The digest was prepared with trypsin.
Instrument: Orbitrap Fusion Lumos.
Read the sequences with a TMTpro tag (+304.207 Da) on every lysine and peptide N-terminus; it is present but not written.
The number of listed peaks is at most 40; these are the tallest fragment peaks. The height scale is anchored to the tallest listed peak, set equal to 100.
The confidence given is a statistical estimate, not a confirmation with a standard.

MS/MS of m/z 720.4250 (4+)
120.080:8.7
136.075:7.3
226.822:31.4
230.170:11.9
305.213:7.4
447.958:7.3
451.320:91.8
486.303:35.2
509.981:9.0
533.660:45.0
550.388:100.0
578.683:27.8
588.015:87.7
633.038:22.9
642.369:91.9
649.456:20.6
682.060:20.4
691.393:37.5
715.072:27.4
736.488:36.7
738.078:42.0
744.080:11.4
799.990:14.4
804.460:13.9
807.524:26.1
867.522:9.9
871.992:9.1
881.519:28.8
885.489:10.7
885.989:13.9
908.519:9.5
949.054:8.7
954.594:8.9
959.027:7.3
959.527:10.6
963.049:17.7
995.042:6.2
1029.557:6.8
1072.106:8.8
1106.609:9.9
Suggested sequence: GKKDDAAYYFASVVK - 99%
Mods: only the fixed ones; Chemical formula: C109[13C]28H216N22[15N]8O35; Error: -1.3 ppm; Matched intensity: 74%; Cleavages seen: 11 of 14; Observed mass: 2877.671 Da
Fragment assignments: y2 (550.39) | b9^3+ (642.37) | y1 (451.32) | b8^3+ (588.02) | b7^3+ (533.66) | b10^3+ (691.39) | y4 (736.49) | b5^3+ (486.30) | b8^2+ (881.52) | b11^3+ (715.07) | y5 (807.52) | y3 (649.46) | b9^2+ (963.05) | b7^2+ (799.99) | b12^3+ (744.08) | b12-H2O^2+ (1106.61) | b6^3+ (509.98) | y6 (954.59) | b11^2+ (1072.11) | immonium F (120.08) | whole tag (305.21) | b4^3+ (447.96) | immonium Y (136.08)